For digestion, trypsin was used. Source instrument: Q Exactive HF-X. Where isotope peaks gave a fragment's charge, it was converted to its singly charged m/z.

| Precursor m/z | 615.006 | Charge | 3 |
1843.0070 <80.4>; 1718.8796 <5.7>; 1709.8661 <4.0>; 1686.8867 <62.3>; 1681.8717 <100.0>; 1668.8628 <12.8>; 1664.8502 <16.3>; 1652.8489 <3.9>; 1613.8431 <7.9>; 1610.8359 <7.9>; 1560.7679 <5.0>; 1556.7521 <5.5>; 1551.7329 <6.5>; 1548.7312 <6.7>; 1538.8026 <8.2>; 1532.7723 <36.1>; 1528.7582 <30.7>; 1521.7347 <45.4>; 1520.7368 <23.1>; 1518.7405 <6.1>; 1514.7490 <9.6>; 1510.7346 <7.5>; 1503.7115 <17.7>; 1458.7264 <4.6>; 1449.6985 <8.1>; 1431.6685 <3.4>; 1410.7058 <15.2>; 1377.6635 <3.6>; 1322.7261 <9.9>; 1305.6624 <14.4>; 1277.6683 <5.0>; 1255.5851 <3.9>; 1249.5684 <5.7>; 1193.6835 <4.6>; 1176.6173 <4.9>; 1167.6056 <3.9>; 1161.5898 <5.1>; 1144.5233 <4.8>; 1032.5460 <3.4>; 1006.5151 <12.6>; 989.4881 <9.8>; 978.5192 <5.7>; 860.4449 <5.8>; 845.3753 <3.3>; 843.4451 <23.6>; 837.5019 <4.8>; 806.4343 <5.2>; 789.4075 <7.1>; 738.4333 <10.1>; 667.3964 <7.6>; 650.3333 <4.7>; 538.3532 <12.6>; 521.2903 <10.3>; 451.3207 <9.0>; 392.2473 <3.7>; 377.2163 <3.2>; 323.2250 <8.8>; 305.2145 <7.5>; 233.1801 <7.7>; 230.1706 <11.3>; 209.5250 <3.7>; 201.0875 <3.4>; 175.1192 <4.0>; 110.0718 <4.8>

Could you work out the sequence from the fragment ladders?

For precursor m/z 615.006 and charge 3+: neutral mass 1841.996 Da.

With water plus a proton (19.018) as the starting point, the y ladder from the C-terminus reads:
y1 451.3207: +432.3029 = K(+304.21)
y2 538.3532: +87.0325 = S
y3 667.3964: +129.0432 = E
y4 738.4333: +71.0369 = A
y5 837.5019: +99.0686 = V
y ion 1193.6835: +356.1816 = an unassigned stretch
y ion 1322.7261: +129.0426 = E
Delta mass, final y ion to intact peptide (MH+): 520.28 = a gap (could be D + T, or E + S, after taking off the terminal +304.21, in either order)

For the b series, read from the N-terminus and start from a proton (1.007):
b1 392.2473: +391.2400 = S with the terminal +304.21
b2 521.2903: +129.0430 = E
b3 650.3333: +129.0430 = E
b4 806.4343: +156.1010 = R
b6 1006.5151: +200.0808 = a gap (could be A + E, in either order)
b8 1176.6173: +170.1022 = a gap (could be A + V, or G + L/I, in either order)
b9 1305.6624: +129.0451 = E
From the last b ion to the whole peptide (MH+ - H2O): 519.33 = a gap (could be K(+304.21) + S, in either order)

From these steps alone: [TMTpro]-SEER[200.0808]VAESK[TMTpro].

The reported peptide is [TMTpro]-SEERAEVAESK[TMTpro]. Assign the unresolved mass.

AE accounts for the 200.0808 gap (calc. 200.080).
Total: 1841.998 Da calculated, 1841.996 Da from the precursor.

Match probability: 99%
Marked peaks:
mz,ion
1843.0070,prec
1305.6624,b9
1006.5151,b6
538.3532,y2
521.2903,b2
738.4333,y4
1322.7261,y9
989.4881,b6-NH3
451.3207,y1
667.3964,y3
305.2145,cleaved tag
789.4075,b4-NH3
860.4449,b5-NH3
978.5192,a6
806.4343,b4
1277.6683,a9
1176.6173,b8
837.5019,y5
650.3333,b3
1193.6835,y8
392.2473,b1